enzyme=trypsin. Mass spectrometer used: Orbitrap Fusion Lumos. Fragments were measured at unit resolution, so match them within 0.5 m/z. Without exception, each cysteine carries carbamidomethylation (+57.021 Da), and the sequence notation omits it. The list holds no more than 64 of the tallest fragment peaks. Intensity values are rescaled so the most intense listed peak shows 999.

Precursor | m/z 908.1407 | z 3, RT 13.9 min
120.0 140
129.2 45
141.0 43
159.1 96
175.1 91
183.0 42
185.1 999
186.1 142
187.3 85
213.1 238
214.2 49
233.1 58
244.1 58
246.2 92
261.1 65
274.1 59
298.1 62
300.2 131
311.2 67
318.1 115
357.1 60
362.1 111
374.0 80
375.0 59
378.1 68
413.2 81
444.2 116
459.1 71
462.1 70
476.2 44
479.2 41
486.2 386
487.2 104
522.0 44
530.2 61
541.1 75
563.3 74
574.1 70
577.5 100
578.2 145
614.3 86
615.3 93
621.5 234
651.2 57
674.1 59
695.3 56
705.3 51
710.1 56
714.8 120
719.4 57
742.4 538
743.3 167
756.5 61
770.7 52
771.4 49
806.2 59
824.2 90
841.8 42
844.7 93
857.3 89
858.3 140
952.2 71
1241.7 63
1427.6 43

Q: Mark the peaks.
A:
a2 185.1
y6 742.4
y4 486.2
b2 213.1
y11 2+ 621.5
y6 13C 743.3
y10 2+ 578.2
immonium F 120.0
b3 300.2
y12 2+ 714.8
b5 444.2
y4 13C 487.2
immonium W 159.1
y14 2+ 844.7
y1 175.1
b15-H2O 2+ 824.2
y7 857.3
y5 614.3
b6-H2O 541.1
y11 1241.7
b4 357.1
b7 674.1
y13 2+ 770.7
y12-H2O 2+ 705.3
y12 1427.6

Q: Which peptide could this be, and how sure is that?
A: LVSGSDDFTLFLWSPAEDKKPLTR [0.99]